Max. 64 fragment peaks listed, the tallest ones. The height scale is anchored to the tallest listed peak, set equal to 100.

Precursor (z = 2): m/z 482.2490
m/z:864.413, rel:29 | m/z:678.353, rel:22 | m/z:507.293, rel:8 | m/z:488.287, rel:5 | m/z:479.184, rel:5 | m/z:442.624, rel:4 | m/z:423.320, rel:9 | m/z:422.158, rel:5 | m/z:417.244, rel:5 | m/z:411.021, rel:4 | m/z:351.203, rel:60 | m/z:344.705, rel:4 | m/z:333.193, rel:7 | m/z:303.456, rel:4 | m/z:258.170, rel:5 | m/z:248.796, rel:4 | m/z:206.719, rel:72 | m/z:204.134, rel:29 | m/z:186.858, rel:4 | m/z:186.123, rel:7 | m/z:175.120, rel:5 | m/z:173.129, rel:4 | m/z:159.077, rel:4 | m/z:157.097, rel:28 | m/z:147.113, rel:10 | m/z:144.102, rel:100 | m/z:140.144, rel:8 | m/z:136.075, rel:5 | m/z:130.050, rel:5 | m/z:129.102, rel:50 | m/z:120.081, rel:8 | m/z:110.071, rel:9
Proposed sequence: VGEGNGVFGK
How sure: 0.99
Molecular formula: C42H66N12O14
Precursor error: +1.4 ppm
Cleavages seen: 7 of 9
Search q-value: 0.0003
From protein: Flagellin (flaB0, A0A0B4ZYM1)
Order taken from the database: G4-N5, G6-V7
Explained peaks: 147.113 (y1), 204.134 (y2), 351.203 (y3), 507.293 (y5), 678.353 (y7), 864.413 (y9), 157.097 (b2), 186.123 (y2-H2O), 333.193 (y3-H2O), 129.102 (a2), 120.081 (F immonium)

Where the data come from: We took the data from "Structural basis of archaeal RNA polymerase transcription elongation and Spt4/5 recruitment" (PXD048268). The specimen is from Pyrococcus furiosus. Sample conditions: material: His-tag affinity eluate from cell lysate; genotype: His-tagged rpoD (RNA polymerase subunit D); treatment: pulldown bait: His-tagged RNA polymerase; time: 12 hours growth; medium: half-strength SME with yeast extract, peptone, pyruvate; setting: 95 °C, anaerobic. Proteolysis was carried out with trypsin. The mass spectrometer used for acquisition was Q Exactive HF.